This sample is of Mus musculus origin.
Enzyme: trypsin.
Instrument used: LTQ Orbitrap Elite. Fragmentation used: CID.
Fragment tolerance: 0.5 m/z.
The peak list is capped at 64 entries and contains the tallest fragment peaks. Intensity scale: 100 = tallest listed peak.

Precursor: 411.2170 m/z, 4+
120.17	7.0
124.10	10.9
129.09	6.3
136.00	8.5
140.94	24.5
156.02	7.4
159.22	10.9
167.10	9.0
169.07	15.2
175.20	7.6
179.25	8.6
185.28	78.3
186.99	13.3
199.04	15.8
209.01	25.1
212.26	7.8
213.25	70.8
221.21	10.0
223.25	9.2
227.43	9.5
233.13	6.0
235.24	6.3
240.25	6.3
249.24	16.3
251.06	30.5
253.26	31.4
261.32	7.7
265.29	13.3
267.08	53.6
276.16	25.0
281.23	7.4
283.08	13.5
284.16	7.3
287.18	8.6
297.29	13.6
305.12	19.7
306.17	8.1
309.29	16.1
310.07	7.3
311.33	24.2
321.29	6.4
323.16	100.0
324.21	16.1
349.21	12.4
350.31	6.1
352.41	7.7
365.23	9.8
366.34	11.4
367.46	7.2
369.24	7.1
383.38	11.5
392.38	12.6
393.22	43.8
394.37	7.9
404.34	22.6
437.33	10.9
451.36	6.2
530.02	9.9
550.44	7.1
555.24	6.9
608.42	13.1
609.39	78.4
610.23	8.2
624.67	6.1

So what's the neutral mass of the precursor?
First m/z − 1.00728, then × 4: 1640.839 Da.

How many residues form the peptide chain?
Residues: 14.

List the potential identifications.
ADHLLAEHLHTQTR (almost certain)

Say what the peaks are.
169.07 b(2)-H2O | 175.20 y(1) | 186.99 b(2) | 253.26 y(4) 2+ | 276.16 y(2) | 311.33 b(6) 2+ | 404.34 y(3) | 437.33 b(4) | 550.44 b(5)

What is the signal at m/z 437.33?
The annotation at m/z 437.33 is b(4), which stands for the first 4 residues (ADHL), charge 1+.